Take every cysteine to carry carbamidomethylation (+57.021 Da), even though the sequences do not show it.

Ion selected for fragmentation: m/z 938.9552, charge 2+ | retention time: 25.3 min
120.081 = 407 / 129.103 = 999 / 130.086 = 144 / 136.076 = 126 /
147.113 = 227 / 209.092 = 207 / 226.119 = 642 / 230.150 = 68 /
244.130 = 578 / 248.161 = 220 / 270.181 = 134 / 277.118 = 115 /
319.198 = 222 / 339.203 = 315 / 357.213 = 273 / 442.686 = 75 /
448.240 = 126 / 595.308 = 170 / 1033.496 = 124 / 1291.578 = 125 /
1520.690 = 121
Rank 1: DKITQEEGYAFFEATK, very strong, 99%
Mods: none
Precursor mass error: +3.6 ppm
Explained intensity: 92%
Neutral mass: 1875.896 Da
Residues whose order the peaks leave open: D1-K2, T4-Q5, G8-F11
Peak identities: 120.081 = immonium F, 129.103 = y1-H2O, 130.086 = y1-NH3, 136.076 = immonium Y, 147.113 = y1, 226.119 = b2-H2O, 230.150 = y2-H2O, 244.130 = b2, 248.161 = y2, 277.118 = FE internal, 319.198 = y3, 339.203 = b3-H2O, 357.213 = b3, 448.240 = y4, 595.308 = y5, 1033.496 = y9, 1291.578 = y11, 1520.690 = y13

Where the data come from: Proteolytic enzyme: trypsin. Spectra were acquired on Q Exactive.